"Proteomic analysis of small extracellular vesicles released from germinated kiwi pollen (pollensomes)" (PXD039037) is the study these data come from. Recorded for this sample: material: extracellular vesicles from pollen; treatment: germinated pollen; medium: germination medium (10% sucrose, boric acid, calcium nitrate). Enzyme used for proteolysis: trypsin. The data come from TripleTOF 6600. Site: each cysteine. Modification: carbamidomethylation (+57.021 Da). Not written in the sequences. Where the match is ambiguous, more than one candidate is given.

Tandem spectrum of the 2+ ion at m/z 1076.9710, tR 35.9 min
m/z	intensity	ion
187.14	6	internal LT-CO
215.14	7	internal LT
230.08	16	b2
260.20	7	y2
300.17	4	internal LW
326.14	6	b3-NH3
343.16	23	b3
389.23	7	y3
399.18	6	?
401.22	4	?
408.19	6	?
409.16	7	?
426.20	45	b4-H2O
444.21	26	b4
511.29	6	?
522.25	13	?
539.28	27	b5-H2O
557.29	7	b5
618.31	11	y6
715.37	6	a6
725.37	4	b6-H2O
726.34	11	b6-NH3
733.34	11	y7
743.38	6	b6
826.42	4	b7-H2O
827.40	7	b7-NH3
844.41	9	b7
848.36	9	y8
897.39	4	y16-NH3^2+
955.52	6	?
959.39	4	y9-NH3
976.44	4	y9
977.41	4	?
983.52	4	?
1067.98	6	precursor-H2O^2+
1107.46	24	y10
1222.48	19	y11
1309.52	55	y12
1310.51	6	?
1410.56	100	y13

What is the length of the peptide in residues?
Residues: 19.

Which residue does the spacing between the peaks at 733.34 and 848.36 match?
gap=115.02; residue=aspartate (D); residue mass=115.03

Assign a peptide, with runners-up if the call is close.
DNLTLWTSDMQDDGGDEIK 0.99

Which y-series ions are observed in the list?
y2, y3, y6, y7, y8, y9, y10, y11, y12 and y13.

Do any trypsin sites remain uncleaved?
Count: 0.

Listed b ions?
b2, b3, b4, b5, b6 and b7.